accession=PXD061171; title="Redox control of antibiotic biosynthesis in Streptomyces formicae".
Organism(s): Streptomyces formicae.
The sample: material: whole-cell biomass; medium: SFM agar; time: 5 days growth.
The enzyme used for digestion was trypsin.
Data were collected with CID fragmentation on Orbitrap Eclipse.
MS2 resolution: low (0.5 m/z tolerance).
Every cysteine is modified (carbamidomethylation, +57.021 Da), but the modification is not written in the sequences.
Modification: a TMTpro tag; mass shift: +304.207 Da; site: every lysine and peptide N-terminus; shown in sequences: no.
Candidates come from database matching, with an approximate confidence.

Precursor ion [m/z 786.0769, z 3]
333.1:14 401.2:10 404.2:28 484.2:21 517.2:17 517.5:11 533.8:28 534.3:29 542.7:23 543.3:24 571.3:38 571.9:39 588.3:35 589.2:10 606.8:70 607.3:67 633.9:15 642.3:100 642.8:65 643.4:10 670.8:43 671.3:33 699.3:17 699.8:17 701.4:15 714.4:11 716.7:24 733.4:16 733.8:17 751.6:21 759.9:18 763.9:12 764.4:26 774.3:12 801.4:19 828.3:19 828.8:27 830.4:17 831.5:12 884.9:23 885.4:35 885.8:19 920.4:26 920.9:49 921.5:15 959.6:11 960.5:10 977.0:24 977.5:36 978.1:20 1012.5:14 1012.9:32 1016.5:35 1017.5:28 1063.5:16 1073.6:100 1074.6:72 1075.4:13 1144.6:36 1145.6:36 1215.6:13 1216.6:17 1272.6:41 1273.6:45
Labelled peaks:
- y3, 333.1
- b5++, 401.2
- y4, 404.2
- y5, 517.2
- b8++, 542.7
- b2, 543.3
- b9++ or y6-NH3, 571.3
- y6, 588.3
- y6 13C, 589.2
- b10++, 606.8
- b11++, 642.3
- b12++, 670.8
- b13++, 699.3
- y7, 701.4
- b4, 714.4
- b14++, 764.4
- b5, 801.4
- b15++, 828.3
- y8, 830.4
- b16++, 885.4
- b17++, 920.9
- y9, 959.6
- b18++, 977.5
- b19++, 1012.9
- y10, 1016.5
- y10 13C, 1017.5
- y11, 1073.6
- y11 13C, 1074.6
- y12, 1144.6
- y13, 1215.6
- y14, 1272.6
Best match: HTGNSPSVGAAGGEELALATGR - 99%
Mods: only the fixed ones
Elemental formula: C92[13C]7H163N29[15N]2O35
Precursor mass error: -0.6 ppm
Bond coverage: 15 of 21
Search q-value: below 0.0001
From protein: Arginase (KY5_6832, A0A291QJ67)
Location: 129-150
Taxon: Streptomyces formicae
Order not shown by the fragments: H1-T2, G3-N4, P6-V8, T20-R22